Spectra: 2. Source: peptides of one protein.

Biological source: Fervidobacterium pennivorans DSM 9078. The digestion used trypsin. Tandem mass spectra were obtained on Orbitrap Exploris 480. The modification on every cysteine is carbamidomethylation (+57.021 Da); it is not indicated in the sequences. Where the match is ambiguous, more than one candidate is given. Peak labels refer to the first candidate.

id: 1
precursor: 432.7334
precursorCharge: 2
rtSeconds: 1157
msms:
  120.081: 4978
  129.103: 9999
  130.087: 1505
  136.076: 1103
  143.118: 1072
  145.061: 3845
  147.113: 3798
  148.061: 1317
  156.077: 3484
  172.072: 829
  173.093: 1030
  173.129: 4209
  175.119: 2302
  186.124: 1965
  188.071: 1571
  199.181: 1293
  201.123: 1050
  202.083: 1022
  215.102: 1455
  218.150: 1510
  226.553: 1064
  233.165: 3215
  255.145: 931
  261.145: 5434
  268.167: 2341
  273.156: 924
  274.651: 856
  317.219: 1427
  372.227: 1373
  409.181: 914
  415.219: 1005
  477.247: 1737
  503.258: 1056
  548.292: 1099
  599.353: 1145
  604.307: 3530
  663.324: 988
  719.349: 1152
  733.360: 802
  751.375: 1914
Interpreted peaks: y1 = 147.113; y5 = 503.258; y7 = 751.375; b6 = 604.307; y1-H2O = 129.103; y1-NH3 = 130.087; y7-H2O = 733.360; a2 = 233.165; F immonium = 120.081
Suggested sequence: IFTGNANK (confident, 98%)

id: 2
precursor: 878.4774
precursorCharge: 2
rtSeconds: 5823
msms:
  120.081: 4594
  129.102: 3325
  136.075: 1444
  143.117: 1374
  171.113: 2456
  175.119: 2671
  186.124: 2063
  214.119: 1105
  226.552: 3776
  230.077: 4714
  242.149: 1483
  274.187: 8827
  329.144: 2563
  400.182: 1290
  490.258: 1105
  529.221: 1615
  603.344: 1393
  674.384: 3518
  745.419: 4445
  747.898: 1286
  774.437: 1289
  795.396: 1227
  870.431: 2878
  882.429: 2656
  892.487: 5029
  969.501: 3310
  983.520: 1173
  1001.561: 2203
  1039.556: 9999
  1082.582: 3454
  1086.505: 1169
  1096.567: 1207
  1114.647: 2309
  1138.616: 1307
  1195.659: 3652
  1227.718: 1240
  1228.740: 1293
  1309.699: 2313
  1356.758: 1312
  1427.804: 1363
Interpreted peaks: y7 = 774.437; y9 = 1001.561; y10 = 1114.647; y11 = 1227.718; y12 = 1356.758; y13 = 1427.804; b2 = 230.077; b3 = 329.144; b4 = 400.182; b5 = 529.221; b14++ = 747.898; y1-H2O = 129.102
Suggested sequence: DNVAEILNIIGDVKDK (confident, 99%)

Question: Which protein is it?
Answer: Ribose-phosphate pyrophosphokinase (prs, H9UBV1).

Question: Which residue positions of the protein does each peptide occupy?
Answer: IFTGNANK (10-17), DNVAEILNIIGDVKDK (203-218).

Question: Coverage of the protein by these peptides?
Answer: The sequence coverage is 24 of 315 residues, equal to 8%.